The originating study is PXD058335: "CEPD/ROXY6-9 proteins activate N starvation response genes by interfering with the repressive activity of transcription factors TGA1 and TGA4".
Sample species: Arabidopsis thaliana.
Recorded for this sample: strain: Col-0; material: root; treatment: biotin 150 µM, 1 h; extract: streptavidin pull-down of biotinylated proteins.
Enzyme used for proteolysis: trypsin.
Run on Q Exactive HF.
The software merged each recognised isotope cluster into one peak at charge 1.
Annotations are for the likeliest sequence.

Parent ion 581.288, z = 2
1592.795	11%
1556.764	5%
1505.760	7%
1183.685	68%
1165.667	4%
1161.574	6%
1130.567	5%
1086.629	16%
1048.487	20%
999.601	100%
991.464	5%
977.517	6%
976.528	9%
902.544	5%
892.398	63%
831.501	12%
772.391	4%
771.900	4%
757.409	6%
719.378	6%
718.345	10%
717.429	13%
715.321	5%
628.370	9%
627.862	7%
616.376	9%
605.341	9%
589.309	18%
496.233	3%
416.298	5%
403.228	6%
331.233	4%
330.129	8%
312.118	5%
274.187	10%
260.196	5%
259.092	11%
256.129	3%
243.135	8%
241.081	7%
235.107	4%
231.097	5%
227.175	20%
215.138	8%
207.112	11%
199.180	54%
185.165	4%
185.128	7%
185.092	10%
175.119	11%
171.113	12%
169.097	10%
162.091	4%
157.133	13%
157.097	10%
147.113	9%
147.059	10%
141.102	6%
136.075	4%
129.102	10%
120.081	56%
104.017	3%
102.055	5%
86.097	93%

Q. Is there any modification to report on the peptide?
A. Yes, as follows: propionamide on C4.

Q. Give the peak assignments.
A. y1 +R (175.119); y2 +V (274.187); y3 +E (403.228); y4 +W (589.309); y5 +E (718.345); y6 +C[Propionamide] (892.398); y7 +V (991.464); y7 2+ (496.233); y8 +G (1048.487); b2 +LG (171.113); parent (1161.574); immonium L/I (86.097); immonium E (102.055)

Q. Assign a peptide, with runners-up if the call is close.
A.
1. LGVC[Propionamide]EWEVR (strong)

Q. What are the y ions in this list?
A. y1, y2, y3, y4, y5, y6, y7 and y8.

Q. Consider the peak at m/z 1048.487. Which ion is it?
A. The ion y8 accounts for m/z 1048.487: the last 8 residues (GVCEWEVR), charge 1+.

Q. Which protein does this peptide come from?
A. Acetyl-CoA carboxylase 1 (ACC1, Q38970), residues 1424 to 1432 (not unique: other genes encoding it, 8).

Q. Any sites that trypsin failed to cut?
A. No.